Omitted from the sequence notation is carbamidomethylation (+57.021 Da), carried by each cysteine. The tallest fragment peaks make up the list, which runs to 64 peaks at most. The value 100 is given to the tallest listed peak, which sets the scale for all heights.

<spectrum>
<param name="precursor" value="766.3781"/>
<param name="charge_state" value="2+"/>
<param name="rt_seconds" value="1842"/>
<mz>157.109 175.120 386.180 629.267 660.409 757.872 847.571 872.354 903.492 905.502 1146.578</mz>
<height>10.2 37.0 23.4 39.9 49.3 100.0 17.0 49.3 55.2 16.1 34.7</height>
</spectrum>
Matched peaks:
175.120: y1 +R
660.409: y6
903.492: y8 +QD
1146.578: y10 +QD
386.180: b3 +RND
629.267: b5 +QD
872.354: b7 +QD
157.109: y1-H2O
757.872: parent-NH3++
Best candidate: RNDQDQDTITGLR [very likely, 90%]
Modified residues: none | Formula: C60H102N22O25 | Error: +2.0 ppm | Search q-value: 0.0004 | Order not fixed by the main ion series: R1-D3, Q4-D5, Q6-D7, T8-L12

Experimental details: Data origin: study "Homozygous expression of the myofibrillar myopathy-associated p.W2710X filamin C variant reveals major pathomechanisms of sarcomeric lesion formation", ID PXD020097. The biological material was derived from Mus musculus. The sample: material: soleus muscle fiber sarcoplasm, laser-microdissected; extract: tryptic digest. Proteolysis was carried out with trypsin. Tandem mass spectra were obtained on Q Exactive.